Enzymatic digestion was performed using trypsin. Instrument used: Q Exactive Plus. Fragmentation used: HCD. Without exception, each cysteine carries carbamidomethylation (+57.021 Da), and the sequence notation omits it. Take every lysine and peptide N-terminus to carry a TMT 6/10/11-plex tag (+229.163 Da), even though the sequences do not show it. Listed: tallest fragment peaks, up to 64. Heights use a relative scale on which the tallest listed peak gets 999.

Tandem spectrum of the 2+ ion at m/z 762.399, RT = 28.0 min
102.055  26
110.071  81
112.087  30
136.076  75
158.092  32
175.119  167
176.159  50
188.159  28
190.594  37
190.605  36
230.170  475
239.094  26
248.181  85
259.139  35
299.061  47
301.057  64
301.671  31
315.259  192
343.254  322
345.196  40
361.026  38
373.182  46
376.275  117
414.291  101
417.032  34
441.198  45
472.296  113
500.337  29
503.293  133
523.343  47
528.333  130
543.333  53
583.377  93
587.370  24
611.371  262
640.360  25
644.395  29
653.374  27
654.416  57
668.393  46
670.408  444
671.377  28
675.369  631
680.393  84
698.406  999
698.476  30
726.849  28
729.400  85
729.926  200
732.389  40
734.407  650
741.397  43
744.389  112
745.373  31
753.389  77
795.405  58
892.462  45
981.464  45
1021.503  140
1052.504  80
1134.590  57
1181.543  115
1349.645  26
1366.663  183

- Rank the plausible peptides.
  {"IEAGEYEINTR": "99%"}

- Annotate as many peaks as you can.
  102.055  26 [imm E]
110.071  81 [none]
112.087  30 [imm R-17]
136.076  75 [imm Y]
158.092  32 [y1-17]
175.119  167 [y1]
176.159  50 [none]
188.159  28 [none]
190.594  37 [none]
190.605  36 [none]
230.170  475 [intact tag]
239.094  26 [none]
248.181  85 [none]
259.139  35 [y2-17]
299.061  47 [none]
301.057  64 [none]
301.671  31 [none]
315.259  192 [a1]
343.254  322 [b1]
345.196  40 [none]
361.026  38 [none]
373.182  46 [y3-17]
376.275  117 [none]
414.291  101 [none]
417.032  34 [none]
441.198  45 [none]
472.296  113 [b2]
500.337  29 [none]
503.293  133 [y4]
523.343  47 [none]
528.333  130 [none]
543.333  53 [b3]
583.377  93 [none]
587.370  24 [none]
611.371  262 [none]
640.360  25 [none]
644.395  29 [none]
653.374  27 [none]
654.416  57 [none]
668.393  46 [none]
670.408  444 [none]
671.377  28 [none]
675.369  631 [none]
680.393  84 [none]
698.406  999 [none]
698.476  30 [none]
726.849  28 [none]
729.400  85 [b5]
729.926  200 [none]
732.389  40 [none]
734.407  650 [none]
741.397  43 [none]
744.389  112 [none]
745.373  31 [none]
753.389  77 [precursor-18^2+]
795.405  58 [y6]
892.462  45 [b6]
981.464  45 [y8]
1021.503  140 [b7]
1052.504  80 [y9]
1134.590  57 [b8]
1181.543  115 [y10]
1349.645  26 [none]
1366.663  183 [none]

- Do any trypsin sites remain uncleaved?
  No, none.

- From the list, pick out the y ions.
  y1, y4, y6, y8, y9 and y10.

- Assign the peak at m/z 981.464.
  The peak at m/z 981.464 belongs to y8, i.e. the last 8 residues (GEYEINTR), charge 1+.